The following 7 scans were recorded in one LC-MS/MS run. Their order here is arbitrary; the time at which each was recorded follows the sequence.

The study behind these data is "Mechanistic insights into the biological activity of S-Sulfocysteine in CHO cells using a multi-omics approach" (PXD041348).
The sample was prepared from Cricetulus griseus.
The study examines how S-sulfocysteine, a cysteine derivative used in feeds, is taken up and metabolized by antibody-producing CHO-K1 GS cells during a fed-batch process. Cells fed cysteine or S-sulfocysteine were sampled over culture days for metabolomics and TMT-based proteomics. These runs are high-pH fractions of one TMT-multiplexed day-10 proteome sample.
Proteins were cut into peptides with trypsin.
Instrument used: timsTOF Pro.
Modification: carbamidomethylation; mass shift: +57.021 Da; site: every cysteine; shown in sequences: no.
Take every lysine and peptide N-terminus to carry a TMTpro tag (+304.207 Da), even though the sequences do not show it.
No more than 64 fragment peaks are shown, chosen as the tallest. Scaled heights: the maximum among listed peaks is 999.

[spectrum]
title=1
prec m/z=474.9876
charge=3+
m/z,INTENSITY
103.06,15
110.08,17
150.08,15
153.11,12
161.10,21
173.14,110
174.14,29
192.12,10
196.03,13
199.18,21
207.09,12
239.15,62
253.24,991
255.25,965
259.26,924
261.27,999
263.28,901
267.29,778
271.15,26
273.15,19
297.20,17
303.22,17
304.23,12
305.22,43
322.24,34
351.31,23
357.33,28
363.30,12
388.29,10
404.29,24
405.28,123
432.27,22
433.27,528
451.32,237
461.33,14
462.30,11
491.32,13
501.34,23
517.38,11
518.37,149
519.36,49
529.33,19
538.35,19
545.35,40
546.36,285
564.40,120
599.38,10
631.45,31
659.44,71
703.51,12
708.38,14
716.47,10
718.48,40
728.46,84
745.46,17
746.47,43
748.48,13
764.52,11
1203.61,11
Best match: QLLSIIK (prob. 0.99)
Identified fragments:
m/z 305.22: cleaved tag
m/z 405.28: a1
m/z 433.27: b1
m/z 451.32: y1
m/z 518.37: a2
m/z 529.33: b2-NH3
m/z 546.36: b2
m/z 564.40: y2
m/z 631.45: a3
m/z 659.44: b3
m/z 728.46: b4-H2O
m/z 746.47: b4
m/z 764.52: y4
RT (min): 129.9

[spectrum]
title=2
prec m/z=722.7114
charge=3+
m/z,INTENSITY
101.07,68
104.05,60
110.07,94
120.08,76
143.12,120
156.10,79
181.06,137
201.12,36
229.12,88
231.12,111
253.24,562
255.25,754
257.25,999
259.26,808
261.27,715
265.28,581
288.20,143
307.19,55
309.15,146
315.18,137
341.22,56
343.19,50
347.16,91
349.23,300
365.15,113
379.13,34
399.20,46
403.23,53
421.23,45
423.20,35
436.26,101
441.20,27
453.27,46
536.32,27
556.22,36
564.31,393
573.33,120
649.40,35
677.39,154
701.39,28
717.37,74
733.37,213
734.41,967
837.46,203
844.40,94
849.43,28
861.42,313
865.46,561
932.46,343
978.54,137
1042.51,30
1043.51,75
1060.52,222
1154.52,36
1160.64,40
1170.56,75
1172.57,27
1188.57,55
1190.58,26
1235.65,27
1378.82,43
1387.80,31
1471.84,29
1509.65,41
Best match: MQLGMLQQAQCGLDLR (prob. 0.99)
Identified fragments:
m/z 104.05: immonium M
m/z 288.20: y2
m/z 403.23: y3
m/z 436.26: b1
m/z 536.32: a2
m/z 564.31: b2
m/z 573.33: y5
m/z 649.40: a3
m/z 677.39: b3
m/z 733.37: y6
m/z 734.41: b4
m/z 837.46: a5
m/z 844.40: y7-NH3
m/z 861.42: y7
m/z 865.46: b5
m/z 932.46: y8
m/z 978.54: b6
m/z 1042.51: y9-H2O
m/z 1043.51: y9-NH3
m/z 1060.52: y9
m/z 1170.56: y10-H2O
m/z 1188.57: y10
RT (min): 136.7

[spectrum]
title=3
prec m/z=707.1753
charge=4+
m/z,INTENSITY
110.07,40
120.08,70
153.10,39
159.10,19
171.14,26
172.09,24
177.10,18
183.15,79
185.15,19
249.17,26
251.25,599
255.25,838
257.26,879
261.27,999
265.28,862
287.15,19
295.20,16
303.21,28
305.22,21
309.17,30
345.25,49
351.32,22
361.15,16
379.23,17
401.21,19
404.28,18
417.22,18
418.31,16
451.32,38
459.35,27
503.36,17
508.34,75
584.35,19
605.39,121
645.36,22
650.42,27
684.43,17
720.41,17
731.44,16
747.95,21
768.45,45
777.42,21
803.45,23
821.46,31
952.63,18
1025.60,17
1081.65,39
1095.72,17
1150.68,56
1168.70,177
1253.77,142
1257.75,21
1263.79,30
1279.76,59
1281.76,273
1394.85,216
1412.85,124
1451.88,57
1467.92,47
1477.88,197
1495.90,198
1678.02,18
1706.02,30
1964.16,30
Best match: KESQSILTPLVSLDTPGK (prob. 0.99)
Identified fragments:
m/z 303.21: y3++
m/z 305.22: cleaved tag
m/z 451.32: y1
m/z 508.34: y2
m/z 605.39: y3
m/z 803.45: y5-H2O
m/z 821.46: y5
m/z 1081.65: b4
m/z 1150.68: b5-H2O
m/z 1168.70: b5
m/z 1253.77: a6
m/z 1281.76: b6
m/z 1394.85: b7
m/z 1477.88: b8-H2O
m/z 1495.90: b8
m/z 1706.02: b10
RT (min): 133.0

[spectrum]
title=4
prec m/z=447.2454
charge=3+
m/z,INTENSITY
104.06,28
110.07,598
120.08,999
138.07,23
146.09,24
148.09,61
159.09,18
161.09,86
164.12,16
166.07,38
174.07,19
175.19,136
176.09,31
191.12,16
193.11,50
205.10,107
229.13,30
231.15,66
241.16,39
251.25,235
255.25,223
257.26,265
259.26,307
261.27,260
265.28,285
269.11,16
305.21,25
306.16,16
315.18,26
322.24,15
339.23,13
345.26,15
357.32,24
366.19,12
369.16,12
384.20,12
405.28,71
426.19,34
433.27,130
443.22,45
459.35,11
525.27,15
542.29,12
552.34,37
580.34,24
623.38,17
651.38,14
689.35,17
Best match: QFAFVHMR (prob. 0.99)
Identified fragments:
m/z 110.07: immonium H
m/z 120.08: immonium F
m/z 269.11: HM internal
m/z 305.21: cleaved tag
m/z 306.16: y2
m/z 384.20: FVH internal
m/z 405.28: a1
m/z 426.19: y3-NH3
m/z 433.27: b1
m/z 443.22: y3
m/z 542.29: y4
m/z 552.34: a2
m/z 580.34: b2
m/z 623.38: a3
m/z 651.38: b3
m/z 689.35: y5
RT (min): 86.6

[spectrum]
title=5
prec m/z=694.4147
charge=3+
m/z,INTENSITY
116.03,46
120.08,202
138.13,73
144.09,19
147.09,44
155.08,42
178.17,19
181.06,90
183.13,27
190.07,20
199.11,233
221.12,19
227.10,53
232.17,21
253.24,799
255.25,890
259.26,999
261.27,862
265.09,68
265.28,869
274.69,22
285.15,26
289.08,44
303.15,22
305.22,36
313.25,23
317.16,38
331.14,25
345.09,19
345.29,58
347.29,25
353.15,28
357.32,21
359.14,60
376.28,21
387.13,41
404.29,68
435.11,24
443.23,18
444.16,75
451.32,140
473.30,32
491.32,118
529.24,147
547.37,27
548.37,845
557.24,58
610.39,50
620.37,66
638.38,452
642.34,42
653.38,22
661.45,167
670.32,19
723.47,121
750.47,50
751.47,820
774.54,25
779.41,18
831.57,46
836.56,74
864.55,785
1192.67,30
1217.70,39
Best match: VSFLIPECGLLPK (prob. 0.99)
Identified fragments:
m/z 120.08: immonium F
m/z 274.69: y2++
m/z 305.22: cleaved tag
m/z 331.14: CGL internal
m/z 376.28: a1
m/z 387.13: PEC internal
m/z 404.29: b1
m/z 444.16: PECG internal
m/z 451.32: y1
m/z 473.30: b2-H2O
m/z 491.32: b2
m/z 548.37: y2
m/z 557.24: PECGL internal
m/z 610.39: a3
m/z 620.37: b3-H2O
m/z 638.38: b3
m/z 661.45: y3
m/z 670.32: PECGLL internal
m/z 723.47: a4
m/z 751.47: b4
m/z 774.54: y4
m/z 831.57: y5
m/z 836.56: a5
m/z 864.55: b5
m/z 1217.70: y8
RT (min): 162.5

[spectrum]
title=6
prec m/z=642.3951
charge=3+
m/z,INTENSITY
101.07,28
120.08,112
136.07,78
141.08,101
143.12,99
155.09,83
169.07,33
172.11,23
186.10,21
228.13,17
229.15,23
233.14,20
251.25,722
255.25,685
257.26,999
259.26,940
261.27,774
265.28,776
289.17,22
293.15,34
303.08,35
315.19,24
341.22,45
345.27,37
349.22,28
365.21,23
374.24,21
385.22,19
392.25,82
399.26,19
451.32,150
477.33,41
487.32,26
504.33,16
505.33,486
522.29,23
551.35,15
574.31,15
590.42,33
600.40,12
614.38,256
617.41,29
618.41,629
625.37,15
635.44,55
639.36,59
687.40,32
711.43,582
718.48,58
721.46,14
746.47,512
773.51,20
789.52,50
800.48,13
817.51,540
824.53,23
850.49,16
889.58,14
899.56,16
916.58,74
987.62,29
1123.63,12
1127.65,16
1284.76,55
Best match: SLLQAVANLPYK (prob. 0.99)
Identified fragments:
m/z 136.07: immonium Y
m/z 392.25: b1
m/z 451.32: y1
m/z 477.33: a2
m/z 487.32: b2-H2O
m/z 505.33: b2
m/z 590.42: a3
m/z 600.40: b3-H2O
m/z 614.38: y2
m/z 618.41: b3
m/z 711.43: y3
m/z 718.48: a4
m/z 746.47: b4
m/z 789.52: a5
m/z 800.48: b5-NH3
m/z 817.51: b5
m/z 824.53: y4
m/z 899.56: b6-NH3
m/z 916.58: b6
m/z 987.62: b7
RT (min): 152.9

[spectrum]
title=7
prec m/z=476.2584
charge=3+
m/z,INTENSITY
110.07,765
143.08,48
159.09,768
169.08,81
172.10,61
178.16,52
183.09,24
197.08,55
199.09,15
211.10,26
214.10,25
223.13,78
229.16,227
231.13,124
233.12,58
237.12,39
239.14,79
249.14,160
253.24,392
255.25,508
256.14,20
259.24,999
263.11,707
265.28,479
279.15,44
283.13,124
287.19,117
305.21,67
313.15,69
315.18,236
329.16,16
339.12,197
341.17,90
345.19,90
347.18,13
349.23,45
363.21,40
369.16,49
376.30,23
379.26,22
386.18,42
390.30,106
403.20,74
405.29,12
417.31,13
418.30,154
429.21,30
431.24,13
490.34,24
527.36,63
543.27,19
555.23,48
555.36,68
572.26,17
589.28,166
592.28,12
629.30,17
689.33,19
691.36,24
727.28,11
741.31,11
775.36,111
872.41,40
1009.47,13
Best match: LHPWWGGGGR (prob. 0.98)
Identified fragments:
m/z 110.07: immonium H
m/z 159.09: immonium W
m/z 305.21: cleaved tag
m/z 386.18: y5-NH3
m/z 390.30: a1
m/z 403.20: y5
m/z 418.30: b1
m/z 527.36: a2
m/z 555.36: b2
m/z 572.26: y6-NH3
m/z 589.28: y6
m/z 775.36: y7
m/z 872.41: y8
m/z 1009.47: y9
RT (min): 87.8